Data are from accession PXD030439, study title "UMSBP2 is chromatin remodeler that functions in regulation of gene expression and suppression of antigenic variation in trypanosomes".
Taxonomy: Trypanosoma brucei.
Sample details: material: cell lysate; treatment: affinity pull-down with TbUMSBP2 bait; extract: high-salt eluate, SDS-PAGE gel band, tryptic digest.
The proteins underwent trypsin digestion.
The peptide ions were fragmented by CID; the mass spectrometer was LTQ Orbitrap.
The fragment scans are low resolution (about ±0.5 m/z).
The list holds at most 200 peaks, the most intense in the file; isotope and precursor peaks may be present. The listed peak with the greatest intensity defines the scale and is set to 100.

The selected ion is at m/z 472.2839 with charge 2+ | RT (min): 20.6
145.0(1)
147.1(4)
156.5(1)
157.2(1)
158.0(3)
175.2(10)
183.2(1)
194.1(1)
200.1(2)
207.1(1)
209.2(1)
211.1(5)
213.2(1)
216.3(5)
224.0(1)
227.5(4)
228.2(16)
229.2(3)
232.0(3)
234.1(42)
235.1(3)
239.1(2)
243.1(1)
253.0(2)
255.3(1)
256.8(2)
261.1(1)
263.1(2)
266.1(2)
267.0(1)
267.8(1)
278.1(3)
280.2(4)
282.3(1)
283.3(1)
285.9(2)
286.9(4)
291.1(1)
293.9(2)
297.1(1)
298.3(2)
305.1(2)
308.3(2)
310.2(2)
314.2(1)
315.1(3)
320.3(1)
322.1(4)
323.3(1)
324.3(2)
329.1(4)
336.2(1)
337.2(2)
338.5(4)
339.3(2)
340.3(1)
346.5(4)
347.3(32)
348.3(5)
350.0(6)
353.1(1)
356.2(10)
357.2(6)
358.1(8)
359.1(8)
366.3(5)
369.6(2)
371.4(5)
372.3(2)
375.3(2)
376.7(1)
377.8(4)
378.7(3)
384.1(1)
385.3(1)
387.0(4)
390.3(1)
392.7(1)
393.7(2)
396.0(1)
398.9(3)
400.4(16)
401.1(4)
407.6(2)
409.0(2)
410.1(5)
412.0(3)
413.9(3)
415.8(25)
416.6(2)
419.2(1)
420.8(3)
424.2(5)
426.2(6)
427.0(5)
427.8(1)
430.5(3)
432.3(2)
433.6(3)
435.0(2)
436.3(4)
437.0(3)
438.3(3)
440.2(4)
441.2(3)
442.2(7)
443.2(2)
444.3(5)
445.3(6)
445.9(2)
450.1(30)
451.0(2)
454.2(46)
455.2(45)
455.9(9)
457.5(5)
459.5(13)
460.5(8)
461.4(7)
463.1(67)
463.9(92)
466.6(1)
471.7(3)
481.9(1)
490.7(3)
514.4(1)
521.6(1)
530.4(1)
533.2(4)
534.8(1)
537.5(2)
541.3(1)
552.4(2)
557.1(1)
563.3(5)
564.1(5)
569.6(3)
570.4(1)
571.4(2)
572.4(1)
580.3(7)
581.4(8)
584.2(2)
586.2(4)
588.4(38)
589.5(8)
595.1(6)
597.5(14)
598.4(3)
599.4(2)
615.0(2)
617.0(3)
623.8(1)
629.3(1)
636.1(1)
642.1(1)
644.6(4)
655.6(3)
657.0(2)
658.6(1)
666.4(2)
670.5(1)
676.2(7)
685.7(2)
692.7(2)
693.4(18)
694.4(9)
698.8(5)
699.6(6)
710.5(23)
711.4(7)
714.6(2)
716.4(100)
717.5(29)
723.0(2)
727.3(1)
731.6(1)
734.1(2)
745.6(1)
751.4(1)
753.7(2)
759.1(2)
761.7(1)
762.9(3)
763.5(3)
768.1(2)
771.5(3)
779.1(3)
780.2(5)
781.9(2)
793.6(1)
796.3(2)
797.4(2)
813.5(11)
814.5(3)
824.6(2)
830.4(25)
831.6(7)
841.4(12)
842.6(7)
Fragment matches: 147.1 -> y(1) +K, 234.1 -> y(2) +S, 347.3 -> y(3) +L, 588.4 -> y(5) +QI, 716.4 -> y(6) +Q, 830.4 -> y(7) +N, 415.8 -> y(7)++, 228.2 -> b(2) +IN, 356.2 -> b(3) +Q, 597.5 -> b(5) +QI, 710.5 -> b(6) +L, 797.4 -> b(7) +S, 813.5 -> y(7)-NH3, 211.1 -> b(2)-NH3, 580.3 -> b(5)-NH3, 693.4 -> b(6)-NH3, 463.1 -> precursor-H2O++, 589.5 -> y(5) iso1, 598.4 -> b(5) iso1, 694.4 -> b(6)-NH3 iso1, 711.4 -> b(6) iso1, 717.5 -> y(6) iso1, 814.5 -> y(7)-NH3 iso1
Call: INQQILSK 99%
Modifications: none | Explained intensity: 41% | From protein: ATP synthase subunit alpha, mitochondrial (Tb427.07.7420, Q9GS23) | Observed mass: 942.553 Da | Order taken from the database: Q4-I5